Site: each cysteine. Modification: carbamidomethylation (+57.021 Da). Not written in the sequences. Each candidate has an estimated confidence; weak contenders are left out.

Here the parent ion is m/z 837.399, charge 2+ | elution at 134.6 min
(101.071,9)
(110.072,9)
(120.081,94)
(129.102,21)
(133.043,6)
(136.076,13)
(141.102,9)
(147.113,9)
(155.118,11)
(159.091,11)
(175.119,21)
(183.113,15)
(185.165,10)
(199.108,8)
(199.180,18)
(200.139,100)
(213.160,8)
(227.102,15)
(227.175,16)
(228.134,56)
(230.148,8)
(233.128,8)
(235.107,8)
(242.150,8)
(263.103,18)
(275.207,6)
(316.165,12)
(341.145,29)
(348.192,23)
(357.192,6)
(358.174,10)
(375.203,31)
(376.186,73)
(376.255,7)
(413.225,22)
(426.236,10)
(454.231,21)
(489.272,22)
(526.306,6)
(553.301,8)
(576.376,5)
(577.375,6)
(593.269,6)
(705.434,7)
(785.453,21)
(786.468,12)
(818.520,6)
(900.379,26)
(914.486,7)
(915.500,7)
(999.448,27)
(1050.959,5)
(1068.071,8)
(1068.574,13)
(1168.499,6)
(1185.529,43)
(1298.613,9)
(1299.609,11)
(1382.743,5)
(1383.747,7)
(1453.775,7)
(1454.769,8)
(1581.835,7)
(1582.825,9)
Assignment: [Formyl]-SFLIWVNEEDHTR (0.45); else S[Formyl]FLIWVNEEDHTR (0.40)
Localization is not certain.
Taxon: Mus musculus
Observed mass: 1672.783 Da
Labelled peaks for the leading candidate:
m/z 175.119: y1 +R
m/z 413.225: y3 +HT
m/z 900.379: y7
m/z 999.448: y8 +V
m/z 1185.529: y9 +W
m/z 593.269: y9²⁺
m/z 1298.613: y10 +I
m/z 263.103: b2 +[Formyl]-SF
m/z 376.186: b3 +L
m/z 489.272: b4 +I
m/z 1168.499: y9-NH3
m/z 358.174: b3-H2O
m/z 235.107: a2
m/z 348.192: a3
m/z 199.180: int(LI-CO)
m/z 227.175: int(LI)
m/z 110.072: H immonium
m/z 120.081: F immonium
m/z 159.091: W immonium
m/z 1299.609: y10 iso1

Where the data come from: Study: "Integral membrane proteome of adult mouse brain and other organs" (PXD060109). The sample is from Mus musculus. Sample details: genotype: wild type; material: forebrain; extract: integral membrane fraction (carbonate-extracted); time: adult. The protease here was trypsin.